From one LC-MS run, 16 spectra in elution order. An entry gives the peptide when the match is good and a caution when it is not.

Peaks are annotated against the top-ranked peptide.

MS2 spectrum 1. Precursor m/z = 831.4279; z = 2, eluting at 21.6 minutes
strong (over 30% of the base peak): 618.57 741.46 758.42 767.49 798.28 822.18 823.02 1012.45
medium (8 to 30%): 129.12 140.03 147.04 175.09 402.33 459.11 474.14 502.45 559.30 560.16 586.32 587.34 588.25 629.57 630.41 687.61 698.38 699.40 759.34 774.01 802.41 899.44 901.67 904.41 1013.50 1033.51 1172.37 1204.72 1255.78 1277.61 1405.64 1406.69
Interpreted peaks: 129.12 y1-H2O; 147.04 y1; 402.33 y3; 629.57 b5; 741.46 b6-NH3; 758.42 b6; 759.34 b6 iso1; 767.49 y12++; 822.18 parent-H2O++; 904.41 y7; 1033.51 y8; 1277.61 y10; 1405.64 y11; 1406.69 y11 iso1
Top candidate: KQQMLENQMEVRK (confident, 99%)
Calculated mass: 1660.8389 Da
Mass error: +1.4 ppm
Intensity explained: 42%
Taxon: Mus musculus

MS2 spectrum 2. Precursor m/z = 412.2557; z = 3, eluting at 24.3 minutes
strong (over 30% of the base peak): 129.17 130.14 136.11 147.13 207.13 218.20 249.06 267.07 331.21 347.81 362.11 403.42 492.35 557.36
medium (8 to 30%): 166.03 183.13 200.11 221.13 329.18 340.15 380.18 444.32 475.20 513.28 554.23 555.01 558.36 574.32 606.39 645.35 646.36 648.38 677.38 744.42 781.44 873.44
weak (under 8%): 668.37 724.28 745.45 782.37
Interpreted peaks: 129.17 b2++ or y1-H2O; 136.11 Imm-Y; 147.13 y1; 166.03 y3++; 329.18 y6++; 331.21 y3; 403.42 b7++; 554.23 y10++
Top candidate: KKYSAQVVALK (confident, 98%)
Calculated mass: 1233.7445 Da
Mass error: +0.6 ppm
Intensity explained: 35%
Taxon: Mus musculus

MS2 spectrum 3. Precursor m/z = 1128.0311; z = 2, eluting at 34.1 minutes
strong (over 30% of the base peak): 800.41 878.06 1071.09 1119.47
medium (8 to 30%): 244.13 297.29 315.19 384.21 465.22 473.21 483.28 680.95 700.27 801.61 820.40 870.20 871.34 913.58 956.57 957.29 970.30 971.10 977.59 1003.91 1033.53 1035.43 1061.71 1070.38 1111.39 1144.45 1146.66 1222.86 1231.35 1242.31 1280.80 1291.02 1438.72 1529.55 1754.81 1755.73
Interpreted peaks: 244.13 b3; 315.19 a4; 473.21 a6; 483.28 b6-H2O; 800.41 y7; 801.61 y7 iso1; 820.40 y17-H2O++; 871.34 y8; 878.06 y18++; 913.58 y19++; 1144.45 y11; 1438.72 b17-NH3; 1529.55 y15; 1754.81 y18; 1755.73 y18 iso1
Top candidate: SVGVSAPAGGQEAEGSAPTRSQDP (probable, 90%)
Calculated mass: 2254.0462 Da
Mass error: +0.6 ppm
Intensity explained: 45%
Taxon: Mus musculus

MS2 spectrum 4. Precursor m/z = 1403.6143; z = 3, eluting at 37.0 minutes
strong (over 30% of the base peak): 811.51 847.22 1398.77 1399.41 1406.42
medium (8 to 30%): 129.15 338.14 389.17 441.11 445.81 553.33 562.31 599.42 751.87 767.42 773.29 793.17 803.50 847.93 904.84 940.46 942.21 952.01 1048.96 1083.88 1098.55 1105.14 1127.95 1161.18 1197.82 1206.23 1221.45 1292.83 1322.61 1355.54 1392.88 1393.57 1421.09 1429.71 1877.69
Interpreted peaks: 129.15 y1-H2O; 389.17 y4; 811.51 b7 or y15++; 847.22 y16++; 904.84 y17++; 1197.82 y24++; 1421.09 y28++; 1429.71 y13-H2O
Top candidate: FTGYQTIQQQSSSETEGEGGNTADASSEEEGDRVEDGKGK (possible, 60%)

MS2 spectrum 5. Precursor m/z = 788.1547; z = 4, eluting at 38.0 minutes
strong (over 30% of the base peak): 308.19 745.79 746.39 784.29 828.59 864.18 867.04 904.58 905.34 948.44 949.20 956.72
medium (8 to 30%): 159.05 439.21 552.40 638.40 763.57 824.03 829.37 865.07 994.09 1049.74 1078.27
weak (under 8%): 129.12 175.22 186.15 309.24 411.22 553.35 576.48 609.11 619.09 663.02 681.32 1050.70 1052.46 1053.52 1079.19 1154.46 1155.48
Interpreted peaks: 159.05 Imm-W; 175.22 y1; 308.19 b3; 411.22 a4; 439.21 b4; 552.40 b5; 576.48 y15+++; 609.11 y10++; 619.09 y16+++; 638.40 y17+++; 681.32 b6; 824.03 y21+++; 828.59 y14++; 864.18 y15++; 867.04 y22+++; 904.58 y23+++; 948.44 y24+++; 956.72 y17++; 994.09 y25+++; 1049.74 y18++; 1052.46 b9; 1053.52 b9 iso1; 1078.27 y19++
Top candidate: VAHMIEWQGWGKAPTIQPQHSHEAVRR (confident, 99%)
Calculated mass: 3148.5890 Da
Mass error: +0.2 ppm
Intensity explained: 54%
Taxon: Mus musculus

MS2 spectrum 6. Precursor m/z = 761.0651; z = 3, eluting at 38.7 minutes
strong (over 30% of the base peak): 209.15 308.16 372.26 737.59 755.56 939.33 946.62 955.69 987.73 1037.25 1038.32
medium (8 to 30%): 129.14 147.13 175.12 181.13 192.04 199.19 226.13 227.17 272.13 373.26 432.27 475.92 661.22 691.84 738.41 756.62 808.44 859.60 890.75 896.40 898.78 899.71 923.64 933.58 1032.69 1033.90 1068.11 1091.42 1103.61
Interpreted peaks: 129.14 y1-H2O; 147.13 y1; 181.13 a2; 209.15 b2; 308.16 b3; 372.26 y3; 373.26 y3 iso1; 691.84 y18+++; 737.59 y13++; 808.44 b7; 859.60 y15++; 923.64 y16++; 946.62 b17-H2O++; 955.69 b17++; 987.73 y17++; 1037.25 y18++; 1068.11 b19++; 1103.61 b10-NH3
Top candidate: AHVQKEDGRVQAFGWSLPQK (probable, 90%)
Calculated mass: 2280.1763 Da
Mass error: -1.3 ppm
Intensity explained: 56%
Taxon: Mus musculus

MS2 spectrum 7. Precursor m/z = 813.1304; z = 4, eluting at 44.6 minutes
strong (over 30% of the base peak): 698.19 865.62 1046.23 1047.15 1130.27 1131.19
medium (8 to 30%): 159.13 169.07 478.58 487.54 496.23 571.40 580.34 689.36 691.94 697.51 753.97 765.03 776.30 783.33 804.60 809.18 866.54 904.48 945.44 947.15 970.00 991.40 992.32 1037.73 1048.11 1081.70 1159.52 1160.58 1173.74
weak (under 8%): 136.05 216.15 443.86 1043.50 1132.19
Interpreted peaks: 136.05 Imm-Y; 443.86 b9-H2O++; 496.23 b10++; 580.34 b12++; 689.36 b7; 753.97 y20+++; 776.30 b8; 865.62 y15++; 904.48 b9; 947.15 y16++; 991.40 b10; 992.32 b10 iso1; 1043.50 y9; 1046.23 y18++; 1081.70 y19++; 1130.27 y20++; 1159.52 b12; 1160.58 b12 iso1; 1173.74 y21++
Top candidate: GSDRSSVSQSPAPTYPSDSHYTSLEQNVPR (probable, 90%)
Calculated mass: 3248.4970 Da
Mass error: -1.4 ppm
Intensity explained: 54%
Taxon: Mus musculus

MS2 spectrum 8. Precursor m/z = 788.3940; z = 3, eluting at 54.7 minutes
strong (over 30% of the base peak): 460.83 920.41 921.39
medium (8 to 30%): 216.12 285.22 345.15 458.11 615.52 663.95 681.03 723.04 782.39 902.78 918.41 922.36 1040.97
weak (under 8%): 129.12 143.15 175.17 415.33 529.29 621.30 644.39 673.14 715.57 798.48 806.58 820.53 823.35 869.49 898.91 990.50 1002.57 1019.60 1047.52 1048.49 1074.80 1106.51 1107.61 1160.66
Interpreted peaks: 175.17 y1; 216.12 b2; 345.15 b3; 458.11 b4; 460.83 y8++; 529.29 b5; 663.95 b13-H2O++; 673.14 b13++; 782.39 parent-H2O+++; 823.35 y7; 869.49 b17-H2O++; 918.41 y17++; 920.41 y8; 921.39 y8 iso1; 990.50 b9; 1002.57 y9-NH3; 1047.52 b10; 1074.80 y20++; 1106.51 y10; 1107.61 y10 iso1
Top candidate: SQELAKEGFGPLSVPSQQSSMR (confident, 99%)
Calculated mass: 2362.1587 Da
Mass error: +0.6 ppm
Intensity explained: 66%
Taxon: Mus musculus

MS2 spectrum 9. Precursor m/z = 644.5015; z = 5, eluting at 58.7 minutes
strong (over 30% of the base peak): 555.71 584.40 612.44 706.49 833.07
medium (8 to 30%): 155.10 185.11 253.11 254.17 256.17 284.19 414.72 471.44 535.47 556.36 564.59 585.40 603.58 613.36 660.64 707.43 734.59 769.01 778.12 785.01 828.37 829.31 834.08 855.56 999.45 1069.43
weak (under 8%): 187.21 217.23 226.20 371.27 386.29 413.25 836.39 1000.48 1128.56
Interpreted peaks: 253.11 b2; 386.29 y3; 535.47 b9++; 555.71 y14+++; 584.40 y5; 585.40 y5 iso1; 612.44 b11++; 706.49 y11++; 734.59 b13++; 769.01 b14-H2O++; 778.12 b14++; 833.07 y14++; 836.39 y7; 999.45 y8; 1000.48 y8 iso1; 1069.43 b9; 1128.56 y9
Top candidate: DHMKEPTETPGPFSPGVPWEYHDPTPNR (probable, 90%)
Calculated mass: 3217.4563 Da
Mass error: +4.6 ppm
Intensity explained: 59%
Taxon: Mus musculus

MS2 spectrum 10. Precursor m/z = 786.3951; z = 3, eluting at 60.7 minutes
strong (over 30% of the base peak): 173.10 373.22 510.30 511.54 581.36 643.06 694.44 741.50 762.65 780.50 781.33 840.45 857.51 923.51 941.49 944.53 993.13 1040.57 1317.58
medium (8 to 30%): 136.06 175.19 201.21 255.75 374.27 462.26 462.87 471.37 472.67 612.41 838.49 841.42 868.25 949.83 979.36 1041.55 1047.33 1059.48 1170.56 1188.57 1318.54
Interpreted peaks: 136.06 Imm-Y; 175.19 y1; 255.75 y4++; 373.22 y3; 374.27 y3 iso1; 462.26 b8-H2O++; 471.37 b8++; 472.67 y8++; 510.30 y4; 581.36 y5; 612.41 b5; 694.44 y6; 741.50 b6; 780.50 parent-H2O+++; 840.45 b7; 841.42 b7 iso1; 857.51 y7; 923.51 b8-H2O; 941.49 b8; 944.53 y8; 993.13 b17++; 1040.57 b9; 1059.48 y9; 1170.56 y10-H2O; 1188.57 y10; 1317.58 y11; 1318.54 y11 iso1
Top candidate: NRILDEVTVEEDSYLAHPTR (confident, 99%)
Calculated mass: 2356.1659 Da
Mass error: -1.0 ppm
Intensity explained: 69%
Taxon: Mus musculus

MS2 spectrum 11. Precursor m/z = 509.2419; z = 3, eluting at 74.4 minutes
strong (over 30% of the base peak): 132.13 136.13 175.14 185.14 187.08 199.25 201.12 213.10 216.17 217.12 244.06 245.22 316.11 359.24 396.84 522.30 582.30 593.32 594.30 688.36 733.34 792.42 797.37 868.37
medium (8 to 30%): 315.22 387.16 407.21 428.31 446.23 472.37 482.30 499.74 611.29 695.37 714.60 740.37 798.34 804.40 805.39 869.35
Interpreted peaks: 136.13 Imm-Y; 175.14 y1; 216.17 a2; 244.06 b2; 315.22 b3; 359.24 y3; 522.30 y4; 593.32 y5; 594.30 y5 iso1; 740.37 y6; 797.37 y7; 798.34 y7 iso1; 868.37 y8; 869.35 y8 iso1
Top candidate: GWAEDVAGM[+15.9949]AYALR (confident, 99%)
Calculated mass: 1524.7031 Da
Mass error: +0.5 ppm
Intensity explained: 44%
Taxon: Mus musculus

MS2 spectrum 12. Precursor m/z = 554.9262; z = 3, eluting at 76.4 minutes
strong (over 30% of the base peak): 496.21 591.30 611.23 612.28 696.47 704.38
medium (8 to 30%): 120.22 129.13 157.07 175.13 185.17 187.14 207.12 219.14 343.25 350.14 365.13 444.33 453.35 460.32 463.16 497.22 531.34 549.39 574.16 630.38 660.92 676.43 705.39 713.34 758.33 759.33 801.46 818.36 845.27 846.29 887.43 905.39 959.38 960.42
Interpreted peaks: 157.07 y1-H2O; 175.13 y1; 365.13 y3; 444.33 b4 or b8-H2O++; 453.35 b8++; 496.21 y4; 497.22 y4 iso1; 591.30 b5; 611.23 y5; 612.28 y5 iso1; 676.43 a6; 704.38 b6; 705.39 b6 iso1; 758.33 y6; 759.33 y6 iso1; 818.36 b7; 845.27 y7; 846.29 y7 iso1; 887.43 b8-H2O; 905.39 b8; 959.38 y8; 960.42 y8 iso1
Top candidate: KISDFLNSFDMSCR (confident, 99%)
Calculated mass: 1661.7542 Da
Mass error: +1.6 ppm
Intensity explained: 63%
Taxon: Mus musculus

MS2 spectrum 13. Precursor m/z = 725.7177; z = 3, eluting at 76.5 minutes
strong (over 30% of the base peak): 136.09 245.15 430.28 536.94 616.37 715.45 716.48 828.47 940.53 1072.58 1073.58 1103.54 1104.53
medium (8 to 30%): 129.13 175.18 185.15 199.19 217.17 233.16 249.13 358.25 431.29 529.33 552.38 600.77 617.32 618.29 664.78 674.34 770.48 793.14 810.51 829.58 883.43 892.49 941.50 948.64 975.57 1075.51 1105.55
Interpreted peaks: 136.09 Imm-Y; 175.18 y1; 245.15 y2-NH3; 358.25 y7++; 430.28 y4 or b4; 529.33 y5; 536.94 y10++; 552.38 b10++; 600.77 b11++; 616.37 y6; 617.32 y6 iso1; 674.34 b12++; 715.45 y7; 716.48 y7 iso1; 770.48 b7; 810.51 y8-H2O; 828.47 y8; 829.58 y8 iso1; 883.43 b8; 940.53 b9; 941.50 b9 iso1; 948.64 b18-H2O++; 975.57 y9; 1072.58 y10; 1073.58 y10 iso1; 1103.54 b10; 1104.53 b10 iso1
Top candidate: GLCRPENIGYPFLVSVPASR (confident, 99%)
Calculated mass: 2174.1306 Da
Mass error: +0.3 ppm
Intensity explained: 80%
Taxon: Mus musculus

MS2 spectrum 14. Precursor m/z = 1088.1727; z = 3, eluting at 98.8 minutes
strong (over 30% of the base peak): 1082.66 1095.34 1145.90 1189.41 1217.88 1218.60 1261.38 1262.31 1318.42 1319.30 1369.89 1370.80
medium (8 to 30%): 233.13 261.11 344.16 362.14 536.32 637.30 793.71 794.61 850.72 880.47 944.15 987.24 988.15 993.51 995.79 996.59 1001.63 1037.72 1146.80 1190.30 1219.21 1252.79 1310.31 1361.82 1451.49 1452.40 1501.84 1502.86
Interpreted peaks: 233.13 a2; 261.11 b2; 344.16 b3-H2O; 362.14 b3; 536.32 y4; 637.30 y5; 850.72 y16++; 880.47 y8; 987.24 y19++; 993.51 y9; 1001.63 y29+++; 1037.72 y20++; 1095.34 y21++; 1145.90 y22++; 1189.41 b11 or y23++; 1217.88 y24++; 1261.38 y25++; 1318.42 y26++; 1369.89 y27++; 1451.49 y28++; 1501.84 y29++
Top candidate: METYCNSGSTDTSSVINAVTHALTAATPYTR (confident, 99%)
Calculated mass: 3261.4918 Da
Mass error: +1.4 ppm
Intensity explained: 58%
Taxon: Mus musculus

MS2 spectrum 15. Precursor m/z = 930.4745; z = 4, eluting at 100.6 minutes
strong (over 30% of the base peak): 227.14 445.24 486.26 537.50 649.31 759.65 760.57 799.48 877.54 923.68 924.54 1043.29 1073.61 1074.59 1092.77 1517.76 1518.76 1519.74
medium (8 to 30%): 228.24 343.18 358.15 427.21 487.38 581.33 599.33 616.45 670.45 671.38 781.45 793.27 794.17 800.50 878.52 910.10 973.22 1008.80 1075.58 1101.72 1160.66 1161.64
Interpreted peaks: 343.18 b3; 537.50 y10++; 581.33 y11++; 759.65 y14++; 793.27 b14++; 799.48 b7; 877.54 y8; 923.68 b16++; 973.22 b17++; 1008.80 b18++; 1073.61 y10; 1074.59 y10 iso1; 1092.77 b20-H2O++; 1101.72 b20++; 1160.66 y11; 1161.64 y11 iso1; 1517.76 y14; 1518.76 y14 iso1
Top candidate: VQDINDNEPKFLDGPYVASVPEMSPVGAYVLQVK (probable, 90%)
Calculated mass: 3717.8600 Da
Mass error: +2.4 ppm
Intensity explained: 55%
Taxon: Mus musculus

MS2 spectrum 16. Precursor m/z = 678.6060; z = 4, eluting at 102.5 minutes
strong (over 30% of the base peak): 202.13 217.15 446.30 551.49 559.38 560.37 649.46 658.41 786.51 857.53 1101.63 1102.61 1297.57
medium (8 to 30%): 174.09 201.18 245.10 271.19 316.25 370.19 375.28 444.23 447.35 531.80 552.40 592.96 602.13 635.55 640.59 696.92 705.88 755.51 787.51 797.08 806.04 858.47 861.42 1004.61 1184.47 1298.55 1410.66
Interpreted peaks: 174.09 a2; 202.13 b2; 271.19 y2-NH3 or b3-H2O; 370.19 b4-H2O; 375.28 y3; 446.30 y4; 447.35 y4 iso1; 551.49 y10++; 559.38 y5; 560.37 y5 iso1; 592.96 b12++; 602.13 y11++; 649.46 b13++; 658.41 y6; 696.92 b14-H2O++; 705.88 b14++; 755.51 b15++ or y14-H2O++; 786.51 y7; 787.51 y7 iso1; 797.08 b16-H2O++; 806.04 b16++; 857.53 y8; 858.47 y8 iso1; 1004.61 y9; 1101.63 y10; 1102.61 y10 iso1; 1184.47 b12; 1297.57 b13; 1298.55 b13 iso1; 1410.66 b14
Top candidate: NSSVASEAHGEDLIVTPFAQVLASLR (confident, 99%)
Calculated mass: 2710.3926 Da
Mass error: +0.8 ppm
Intensity explained: 81%
Taxon: Mus musculus

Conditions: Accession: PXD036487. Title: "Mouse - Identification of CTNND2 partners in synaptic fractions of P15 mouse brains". The specimen is from Mus musculus. Sample conditions: strain: Swiss; material: brain synaptic membrane fraction; time: postnatal day 15. Cleavage enzyme: trypsin. Spectra from Orbitrap Fusion, fragmentation method HCD. MS2 resolution: low (0.5 m/z tolerance).